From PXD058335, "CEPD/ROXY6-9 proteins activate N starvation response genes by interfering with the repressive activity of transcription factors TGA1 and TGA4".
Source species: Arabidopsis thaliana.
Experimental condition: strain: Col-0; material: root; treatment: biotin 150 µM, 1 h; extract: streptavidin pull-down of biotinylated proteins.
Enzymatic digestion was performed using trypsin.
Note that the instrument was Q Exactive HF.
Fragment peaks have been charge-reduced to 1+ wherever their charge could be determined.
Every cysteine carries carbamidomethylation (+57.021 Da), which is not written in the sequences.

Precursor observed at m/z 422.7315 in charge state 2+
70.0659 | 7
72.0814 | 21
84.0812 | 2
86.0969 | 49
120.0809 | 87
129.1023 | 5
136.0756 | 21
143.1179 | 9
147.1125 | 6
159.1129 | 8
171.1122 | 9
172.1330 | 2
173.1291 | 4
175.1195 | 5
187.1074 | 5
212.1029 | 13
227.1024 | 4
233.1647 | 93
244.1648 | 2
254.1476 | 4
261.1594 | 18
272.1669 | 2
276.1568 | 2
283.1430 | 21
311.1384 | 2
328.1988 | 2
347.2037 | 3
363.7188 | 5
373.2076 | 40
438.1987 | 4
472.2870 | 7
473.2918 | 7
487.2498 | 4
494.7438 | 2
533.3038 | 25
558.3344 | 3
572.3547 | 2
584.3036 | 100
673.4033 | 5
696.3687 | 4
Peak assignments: y1 +K 147.1125 | y2 +E 276.1568 | y3 +P 373.2076 | y4 +N 487.2498 | y5 +P 584.3036 | b2 +FL 261.1594 | y1-H2O 129.1023 | a2 233.1647 | int(PN) 212.1029 | int(PE) 227.1024 | int(PNPE) 438.1987 | imm. P 70.0659 | imm. K-NH3 84.0812 | imm. L/I 86.0969 | imm. F 120.0809
Leading candidate: FLPNPEK - 95%
PTMs: none
Chemical formula: C40H61N9O11
Calculated mass: 843.4491 Da
Error: -0.7 ppm
Intensity explained: 71%
Cleavages seen: 5 of 6
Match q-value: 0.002
Measured neutral mass: 843.448 Da